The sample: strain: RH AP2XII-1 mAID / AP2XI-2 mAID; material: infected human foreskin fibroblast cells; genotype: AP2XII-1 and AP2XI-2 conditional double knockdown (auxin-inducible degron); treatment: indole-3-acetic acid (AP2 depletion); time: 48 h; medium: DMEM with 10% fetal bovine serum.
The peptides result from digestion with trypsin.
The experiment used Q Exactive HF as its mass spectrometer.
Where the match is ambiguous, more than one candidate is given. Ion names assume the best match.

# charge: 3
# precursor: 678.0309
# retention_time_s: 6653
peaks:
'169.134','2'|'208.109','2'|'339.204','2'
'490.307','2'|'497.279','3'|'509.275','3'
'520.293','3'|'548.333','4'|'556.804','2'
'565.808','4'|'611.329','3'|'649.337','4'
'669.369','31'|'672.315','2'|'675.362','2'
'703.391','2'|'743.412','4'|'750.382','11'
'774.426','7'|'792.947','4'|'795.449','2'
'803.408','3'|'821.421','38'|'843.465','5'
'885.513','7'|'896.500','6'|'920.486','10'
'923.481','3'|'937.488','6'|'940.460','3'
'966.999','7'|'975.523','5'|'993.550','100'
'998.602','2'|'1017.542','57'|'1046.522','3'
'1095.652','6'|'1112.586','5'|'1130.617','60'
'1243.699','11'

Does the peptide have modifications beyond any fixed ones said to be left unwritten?
Yes, it bears carbamidomethylation on C3.

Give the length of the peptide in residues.
Length: 18 residues.

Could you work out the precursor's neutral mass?
2031.071 Da [(m/z − 1.00728) × 3].

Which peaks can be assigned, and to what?
y9	993.550
y10	1130.617
y11	1243.699
b17-H2O 2+	920.486
y17 2+	966.999
y8	896.500
y15 2+	843.465
y9-H2O	975.523
y10-H2O	1112.586
y13 2+	743.412
y14 2+	792.947
y10 2+	565.808
y5	611.329
y16 2+	923.481
y9 2+	497.279
y7	795.449
y10-H2O 2+	556.804

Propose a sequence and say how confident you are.
1. VSC(+57.02)TVELLHPTALHEGLR, probability 99%
Looks chimeric with: QPLPVATETMLR [z=2] - b3 339.204, y4 520.293, y5 649.337, y6 750.382, y7 821.421, y9 1017.542